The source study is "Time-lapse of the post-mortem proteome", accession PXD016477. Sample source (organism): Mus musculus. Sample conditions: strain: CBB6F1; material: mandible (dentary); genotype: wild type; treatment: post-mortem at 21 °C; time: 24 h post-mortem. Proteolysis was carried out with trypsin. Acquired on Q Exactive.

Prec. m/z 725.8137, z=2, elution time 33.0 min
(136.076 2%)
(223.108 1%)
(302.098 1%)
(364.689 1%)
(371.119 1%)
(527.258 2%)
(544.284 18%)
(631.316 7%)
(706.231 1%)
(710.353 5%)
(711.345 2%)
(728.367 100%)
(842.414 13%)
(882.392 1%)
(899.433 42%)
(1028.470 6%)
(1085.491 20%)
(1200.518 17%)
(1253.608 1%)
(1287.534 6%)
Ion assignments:
  728.367 y7
  899.433 y9
  1085.491 y11
  544.284 y5
  1200.518 y12
  842.414 y8
  631.316 y6
  1028.470 y10
  1287.534 y13
  710.353 y7-H2O
  527.258 y5-NH3
  711.345 y7-NH3
  136.076 imm Y
  223.108 a2
  364.689 y7 2+
  706.231 b7-NH3
  882.392 y9-NH3
  302.098 DGE internal
Interpretation: YSDGEGNPSPSQGR (confidence 99%)
Monoisotopic mass: 1449.6120 Da | Share of listed intensity explained: 99% | Stretches of unproven order: P10-R14